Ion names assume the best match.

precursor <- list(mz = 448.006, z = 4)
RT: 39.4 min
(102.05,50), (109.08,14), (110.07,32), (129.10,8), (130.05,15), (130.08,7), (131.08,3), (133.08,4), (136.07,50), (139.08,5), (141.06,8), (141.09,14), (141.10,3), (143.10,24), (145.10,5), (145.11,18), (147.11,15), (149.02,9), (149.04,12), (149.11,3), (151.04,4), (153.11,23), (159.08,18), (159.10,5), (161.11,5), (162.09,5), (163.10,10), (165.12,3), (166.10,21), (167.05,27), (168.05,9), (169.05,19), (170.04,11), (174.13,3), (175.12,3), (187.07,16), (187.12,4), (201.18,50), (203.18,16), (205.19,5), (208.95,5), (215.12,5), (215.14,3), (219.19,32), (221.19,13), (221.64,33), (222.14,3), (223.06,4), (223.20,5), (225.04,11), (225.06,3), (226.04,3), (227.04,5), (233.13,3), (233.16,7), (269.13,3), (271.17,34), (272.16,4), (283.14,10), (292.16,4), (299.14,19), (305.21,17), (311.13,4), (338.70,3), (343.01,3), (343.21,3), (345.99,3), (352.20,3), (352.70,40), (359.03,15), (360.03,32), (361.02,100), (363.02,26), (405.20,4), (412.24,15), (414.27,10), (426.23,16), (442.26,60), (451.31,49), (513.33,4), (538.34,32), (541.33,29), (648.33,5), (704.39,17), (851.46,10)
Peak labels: 102.05 is immonium E | 110.07 is immonium H | 136.07 is immonium Y | 221.64 is b1++ | 271.17 is b2++ | 272.16 is y7++++ | 305.21 is intact tag | 352.70 is b3++ | 414.27 is a1 | 426.23 is b4++ | 442.26 is b1 | 451.31 is y1 | 513.33 is a2 | 538.34 is y2 | 541.33 is b2 | 704.39 is b3 | 851.46 is b4
Peptide: [iTRAQ8plex]-HVYFITGESK[iTRAQ8plex]
Estimated confidence: confident, 99%
Lower-ranked matches: none close
Modified residues: an iTRAQ 8-plex tag on the N-terminus and an iTRAQ 8-plex tag on K10; Chemical formula: C69[13C]14H129N19[15N]2O22; Calculated monoisotopic mass: 1788.0031 Da; Matched intensity: 39%; Source protein: Heat shock protein 83 (Hsp83, P02828); Protein positions: 475-484; Protein's organism: Drosophila melanogaster; Stretches of unproven order: I5-E8

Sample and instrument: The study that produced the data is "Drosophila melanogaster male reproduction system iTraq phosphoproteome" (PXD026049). Organism: Drosophila melanogaster. The study asks how Wolbachia (wMel) infection changes the phosphoproteome of the male reproductive system of Drosophila melanogaster, in relation to spermatogenesis. Male reproductive systems from Wolbachia-infected flies and uninfected (Wolbachia-free) flies were compared in three biological replicates each using iTRAQ labelling and phosphopeptide enrichment. Experimental condition: material: male reproductive system (testis, accessory gland, ejaculatory duct, ejaculatory bulb); extract: TiO2 phosphopeptide enrichment; mixed conditions: Wolbachia wMel-infected and uninfected males, 3 replicates each. Digested with trypsin. Recorded with HCD fragmentation (instrument: Q Exactive HF).